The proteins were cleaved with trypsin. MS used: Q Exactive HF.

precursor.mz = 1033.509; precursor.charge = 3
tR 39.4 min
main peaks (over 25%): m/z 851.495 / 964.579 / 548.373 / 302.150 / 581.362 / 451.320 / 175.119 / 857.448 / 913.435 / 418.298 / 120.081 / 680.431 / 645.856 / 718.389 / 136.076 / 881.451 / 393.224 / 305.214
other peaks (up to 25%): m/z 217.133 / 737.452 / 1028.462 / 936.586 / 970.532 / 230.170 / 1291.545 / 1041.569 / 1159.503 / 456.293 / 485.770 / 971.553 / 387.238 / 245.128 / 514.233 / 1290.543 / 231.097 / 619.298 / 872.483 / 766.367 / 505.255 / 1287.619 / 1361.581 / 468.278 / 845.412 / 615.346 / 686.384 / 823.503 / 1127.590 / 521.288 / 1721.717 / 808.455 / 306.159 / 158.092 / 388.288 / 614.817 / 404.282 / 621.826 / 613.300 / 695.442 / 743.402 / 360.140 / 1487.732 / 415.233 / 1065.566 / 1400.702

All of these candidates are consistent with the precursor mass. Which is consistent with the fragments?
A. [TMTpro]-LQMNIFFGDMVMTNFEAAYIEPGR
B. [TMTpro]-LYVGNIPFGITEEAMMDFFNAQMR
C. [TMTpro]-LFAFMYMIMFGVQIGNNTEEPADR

B fits best. Matches among the b and y ions: 2 for A, 16 for B and 2 for C.

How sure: 99%
Ion assignments:
175.119	y1
306.159	y2
505.255	y4
619.298	y5
766.367	y6
913.435	y7
1028.462	y8
1159.503	y9
1290.543	y10
1361.581	y11
418.298	b1
581.362	b2
680.431	b3
737.452	b4
851.495	b5
964.579	b6
158.092	y1-NH3
823.503	a5
936.586	a6
217.133	internal-PF-CO
231.097	internal-TE
245.128	internal-PF
302.150	internal-PFG
360.140	internal-TEE
415.233	internal-IPFG
120.081	immonium F
136.076	immonium Y
305.214	cleaved tag
1291.545	y10 13C